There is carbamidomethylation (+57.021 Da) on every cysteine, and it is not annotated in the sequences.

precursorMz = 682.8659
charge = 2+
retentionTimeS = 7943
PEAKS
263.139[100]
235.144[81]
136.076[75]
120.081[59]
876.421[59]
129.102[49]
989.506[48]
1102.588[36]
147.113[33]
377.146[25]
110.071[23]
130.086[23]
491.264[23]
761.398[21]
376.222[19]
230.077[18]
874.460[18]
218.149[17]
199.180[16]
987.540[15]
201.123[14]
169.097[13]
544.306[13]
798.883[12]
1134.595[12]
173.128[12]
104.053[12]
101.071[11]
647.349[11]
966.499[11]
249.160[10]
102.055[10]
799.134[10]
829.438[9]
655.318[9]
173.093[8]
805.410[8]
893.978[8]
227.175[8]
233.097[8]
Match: VYLLDNGVCIAK
Est. probability: 0.99
Formula: C61H101N15O18S
Theoretical neutral mass: 1363.7170 Da
Error: +0.2 ppm
Share of listed intensity explained: 69%
Cleavages seen: 8 of 11
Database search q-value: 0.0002
Protein: Regulating synaptic membrane exocytosis protein 2 (RIMS2, Q9UQ26)
Protein positions: 1298-1309
Species: Homo sapiens
Measured neutral mass: 1363.717 Da
Order not fixed by the main ion series: V1-Y2, G7-V8, C9-I10
Ion assignments:
y1+: 147.113
y2+: 218.149
y4+: 491.264
y6+: 647.349
y7+: 761.398
y8+: 876.421
y9+: 989.506
y10+: 1102.588
b2+: 263.139
b3+: 376.222
b8+: 874.460
y1-H2O+: 129.102
y1-NH3+: 130.086
y2-NH3+: 201.123
a2+: 235.144
LL-CO internal: 199.180
LL internal: 227.175
DN internal: 230.077
Y immonium: 136.076

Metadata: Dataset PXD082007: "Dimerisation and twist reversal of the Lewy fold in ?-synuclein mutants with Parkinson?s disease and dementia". The sample was prepared from Homo sapiens. Enzymatic digestion was performed using trypsin. Fragmentation type: HCD.